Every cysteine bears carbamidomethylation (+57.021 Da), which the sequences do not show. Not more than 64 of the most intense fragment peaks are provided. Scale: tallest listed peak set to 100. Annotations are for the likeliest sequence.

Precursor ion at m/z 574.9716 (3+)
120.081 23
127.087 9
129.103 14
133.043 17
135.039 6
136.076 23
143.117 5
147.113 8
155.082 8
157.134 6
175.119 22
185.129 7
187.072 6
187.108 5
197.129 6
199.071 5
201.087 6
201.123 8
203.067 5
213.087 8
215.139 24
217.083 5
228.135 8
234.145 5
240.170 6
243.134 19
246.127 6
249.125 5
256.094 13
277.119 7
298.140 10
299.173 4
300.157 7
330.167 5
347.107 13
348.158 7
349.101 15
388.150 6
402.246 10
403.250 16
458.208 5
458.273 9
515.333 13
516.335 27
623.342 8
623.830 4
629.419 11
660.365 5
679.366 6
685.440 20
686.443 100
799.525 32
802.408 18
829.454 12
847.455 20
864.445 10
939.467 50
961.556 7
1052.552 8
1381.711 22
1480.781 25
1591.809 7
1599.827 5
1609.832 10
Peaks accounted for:
175.119 y1 +R
458.273 y4 +PVS
802.408 y7 +DTQ
939.467 y8 +H
1052.552 y9 +I
1381.711 y12 +SEL
1480.781 y13 +V
1609.832 y14 +E
243.134 b2 +IE
1591.809 y14-18
215.139 a2
330.167 SEL internal
Candidate sequences:
1. IEVSELIHDTQPVSR 99%
Modified residues: none
Calculated monoisotopic mass: 1721.8948 Da
Mass error: -1.1 ppm
Intensity explained: 27%
Observed mass: 1721.893 Da
Order not fixed by the main ion series: S4-L6, D9-Q11, P12-S14

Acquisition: The origin of the sample is Enterobacter cloacae. Recorded for this sample: strain: ATCC 23355; material: cell lysate; extract: streptavidin enrichment of click-labelled proteins. Enzyme used for proteolysis: trypsin. Spectra from Q Exactive Plus. Fragments with a clear isotope pattern were recalculated as singly charged ions.